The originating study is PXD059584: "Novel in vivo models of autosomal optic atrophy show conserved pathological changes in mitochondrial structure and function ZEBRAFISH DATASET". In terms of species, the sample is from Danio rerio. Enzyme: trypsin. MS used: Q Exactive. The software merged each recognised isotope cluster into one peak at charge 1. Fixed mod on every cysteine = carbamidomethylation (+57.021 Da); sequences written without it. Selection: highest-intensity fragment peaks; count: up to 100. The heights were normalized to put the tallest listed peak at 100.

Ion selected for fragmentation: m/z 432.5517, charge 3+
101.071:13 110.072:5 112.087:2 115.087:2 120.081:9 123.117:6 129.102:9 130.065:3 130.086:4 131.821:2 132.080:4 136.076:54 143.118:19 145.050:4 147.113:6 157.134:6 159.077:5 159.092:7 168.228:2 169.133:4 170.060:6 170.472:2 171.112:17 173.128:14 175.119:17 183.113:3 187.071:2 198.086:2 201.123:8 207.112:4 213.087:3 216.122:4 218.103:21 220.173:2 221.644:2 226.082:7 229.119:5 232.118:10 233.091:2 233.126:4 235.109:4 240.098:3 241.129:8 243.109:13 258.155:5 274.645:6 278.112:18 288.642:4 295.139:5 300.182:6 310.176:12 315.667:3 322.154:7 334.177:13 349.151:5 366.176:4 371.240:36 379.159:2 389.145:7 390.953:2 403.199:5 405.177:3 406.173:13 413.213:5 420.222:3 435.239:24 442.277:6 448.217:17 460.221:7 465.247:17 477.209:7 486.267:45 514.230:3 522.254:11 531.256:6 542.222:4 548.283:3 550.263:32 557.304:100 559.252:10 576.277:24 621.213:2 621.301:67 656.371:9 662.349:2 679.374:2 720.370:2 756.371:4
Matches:
1) VAYNQVADIM(ox)R 99%
Modifications: oxidation on M10 | Calculated mass: 1294.6340 Da | Error: -0.5 ppm | Share of listed intensity explained: 61% | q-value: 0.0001 | Protein match: Fast skeletal muscle myosin light polypeptide 3 (mylz3, Q9I8U7) | Location: 28-38 | Species: Danio rerio | Precursor neutral mass: 1294.633 Da
Fragment annotation:
101.071 Imm-Q
112.087 Imm-R-17
136.076 Imm-Y
143.118 a2
171.112 b2
175.119 y1
258.155 y2-64
322.154 y2
334.177 b3
349.151 int(AYN)
371.240 y3-64
406.173 int(YNQ)
413.213 int(NQVA)
420.222 a4
435.239 y3
448.217 b4
477.209 int(AYNQ)
486.267 y4-64
548.283 a5
550.263 y4
557.304 y5-64
559.252 b5-17
576.277 b5
621.301 y5
656.371 y6-64
720.370 y6